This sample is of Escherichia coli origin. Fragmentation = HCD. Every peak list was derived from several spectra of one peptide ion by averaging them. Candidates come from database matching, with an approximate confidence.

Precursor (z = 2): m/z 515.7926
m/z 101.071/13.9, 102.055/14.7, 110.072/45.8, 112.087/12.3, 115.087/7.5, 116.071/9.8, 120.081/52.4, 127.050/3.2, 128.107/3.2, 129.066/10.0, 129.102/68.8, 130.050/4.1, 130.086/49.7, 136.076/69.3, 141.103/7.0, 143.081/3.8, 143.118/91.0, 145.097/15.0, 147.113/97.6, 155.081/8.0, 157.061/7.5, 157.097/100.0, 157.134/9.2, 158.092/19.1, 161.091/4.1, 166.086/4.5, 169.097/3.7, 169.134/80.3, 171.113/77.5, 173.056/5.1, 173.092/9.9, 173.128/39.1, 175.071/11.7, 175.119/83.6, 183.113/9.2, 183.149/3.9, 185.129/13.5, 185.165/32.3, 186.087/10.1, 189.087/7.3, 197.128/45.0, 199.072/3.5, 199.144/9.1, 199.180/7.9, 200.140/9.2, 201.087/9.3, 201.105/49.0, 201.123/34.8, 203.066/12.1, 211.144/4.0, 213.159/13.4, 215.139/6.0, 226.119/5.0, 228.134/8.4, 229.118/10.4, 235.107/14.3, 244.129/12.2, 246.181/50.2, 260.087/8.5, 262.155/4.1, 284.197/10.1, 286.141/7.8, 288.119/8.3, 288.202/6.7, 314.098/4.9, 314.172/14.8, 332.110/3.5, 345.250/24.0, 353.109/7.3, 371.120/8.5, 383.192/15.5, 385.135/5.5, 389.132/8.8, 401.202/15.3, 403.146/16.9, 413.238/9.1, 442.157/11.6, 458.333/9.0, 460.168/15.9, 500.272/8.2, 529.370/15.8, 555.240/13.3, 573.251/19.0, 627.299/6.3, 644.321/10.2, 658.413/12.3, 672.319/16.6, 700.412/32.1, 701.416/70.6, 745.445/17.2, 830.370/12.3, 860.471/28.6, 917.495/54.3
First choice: LGN[Deamidated]SEALVVK
Match probability: 0.99
Modifications: deamidation on N3; Calculated monoisotopic mass: 1029.5706 Da; Protein: Taurine-binding periplasmic protein (tauA, Q47537); Location: 102-111
What each peak is:
m/z 147.113: y1
m/z 246.181: y2
m/z 345.250: y3
m/z 458.333: y4
m/z 529.370: y5
m/z 658.413: y6
m/z 745.445: y7
m/z 860.471: y8
m/z 917.495: y9
m/z 171.113: b2
m/z 286.141: b3
m/z 573.251: b6
m/z 129.102: y1-H2O
m/z 130.086: y1-NH3
m/z 555.240: b6-H2O
m/z 143.118: a2
m/z 260.087: int. GN[Deamidated]S
m/z 284.197: int. ALV
m/z 288.119: int. SEA
m/z 314.098: int. N[Deamidated]SE-H2O
m/z 314.172: int. EAL
m/z 332.110: int. N[Deamidated]SE
m/z 389.132: int. GN[Deamidated]SE
m/z 401.202: int. SEAL
m/z 403.146: int. N[Deamidated]SEA
m/z 413.238: int. EALV
m/z 102.055: Imm-E